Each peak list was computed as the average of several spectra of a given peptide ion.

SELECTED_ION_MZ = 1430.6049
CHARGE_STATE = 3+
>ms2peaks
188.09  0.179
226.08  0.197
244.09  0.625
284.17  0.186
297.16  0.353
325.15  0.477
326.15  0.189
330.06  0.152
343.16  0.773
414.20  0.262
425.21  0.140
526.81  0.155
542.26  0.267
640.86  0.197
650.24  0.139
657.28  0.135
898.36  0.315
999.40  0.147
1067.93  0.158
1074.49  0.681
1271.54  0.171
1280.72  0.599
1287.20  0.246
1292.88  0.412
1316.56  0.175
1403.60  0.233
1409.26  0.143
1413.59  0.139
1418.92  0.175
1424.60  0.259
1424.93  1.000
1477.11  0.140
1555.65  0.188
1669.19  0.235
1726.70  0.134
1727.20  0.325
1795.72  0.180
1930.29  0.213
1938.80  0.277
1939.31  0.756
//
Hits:
1) ENVAPNNVDNNGVNTGSGGTMLHSDGSSM[Oxidation]NNDGMTKDEEHK, good, 85%
PTMs: oxidation on M29; Elemental formula: C167H265N55O72S3; Explained intensity: 72%; Source protein: Uncharacterized protein YbgS (ybgS, P0AAV6); Location: 51-91; Taxon: Escherichia coli; Order not fixed by the main ion series: E1-N2, P5-V8, N10-V13, N14-L22, S24-D25, G26-D32, G33-K36, H40-K41
Marked peaks: {"226.08": "b2-H2O", "244.09": "b2", "284.17": "y2", "325.15": "b3-H2O", "326.15": "internal-PNN", "343.16": "b3", "414.20": "b4", "425.21": "internal-PNNV", "542.26": "y4", "657.28": "y5", "898.36": "y16^2", "999.40": "y18^2", "1067.93": "y19^2", "1074.49": "y9", "1316.56": "y38^3", "1409.26": "precursor-CH4SO^3", "1424.60": "precursor-H2O^3", "1424.93": "precursor-NH3^3", "1477.11": "y28^2", "1669.19": "y32^2", "1726.70": "y33^2", "1727.20": "y33^2 13C", "1795.72": "y16", "1930.29": "b38-H2O^2", "1938.80": "y37^2", "1939.31": "b38^2"}

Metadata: The specimen is from Escherichia coli. Which fragmentation method? HCD.